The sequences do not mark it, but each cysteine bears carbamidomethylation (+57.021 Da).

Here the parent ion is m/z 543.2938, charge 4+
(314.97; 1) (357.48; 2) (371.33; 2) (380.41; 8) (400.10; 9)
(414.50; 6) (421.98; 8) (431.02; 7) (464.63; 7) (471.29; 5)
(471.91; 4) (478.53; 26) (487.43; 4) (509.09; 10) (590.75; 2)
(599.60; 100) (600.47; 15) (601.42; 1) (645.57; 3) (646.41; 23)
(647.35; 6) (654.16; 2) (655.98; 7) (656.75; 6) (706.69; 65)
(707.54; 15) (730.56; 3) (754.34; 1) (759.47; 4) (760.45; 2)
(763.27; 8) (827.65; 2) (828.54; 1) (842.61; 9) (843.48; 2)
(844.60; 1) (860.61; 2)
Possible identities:
#1 RSSSDLITLPATTPPCPTKK (0.90)
Modified residues: only the fixed ones
Calculated monoisotopic mass: 2169.1464 Da
Precursor mass error: -0.1 ppm
Share of listed intensity explained: 81%
Bonds covered: 6 of 19
Protein match: SH3 and PX domain-containing protein 2A (SH3PXD2A, Q5TCZ1)
Species: Homo sapiens
Neutral mass: 2169.146 Da
Order not shown by the fragments: R1-L6, P10-T13, P15-K20
What each peak is: {"b7 2+": 380.41, "y11 3+ or b4-H2O": 400.10, "y7 2+": 414.50, "b8-H2O 2+": 421.98, "b8 2+": 431.02, "b9-H2O 2+": 478.53, "b9 2+": 487.43, "y14 3+": 509.09, "y11 2+": 599.60, "b6": 646.41, "b6 iso1": 647.35, "y12 2+": 655.98, "y13 2+": 706.69, "y6": 730.56, "b7": 759.47, "b7 iso1": 760.45, "y14 2+": 763.27, "y7": 827.65, "y7 iso1": 828.54, "b8-H2O": 842.61}

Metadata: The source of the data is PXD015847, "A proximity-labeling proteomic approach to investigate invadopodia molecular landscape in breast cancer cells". Sample source (organism): Homo sapiens. Proteins were cut into peptides with trypsin. The experiment used LTQ Orbitrap Velos as its mass spectrometer. Fragments were measured at unit resolution, so match them within 0.5 m/z.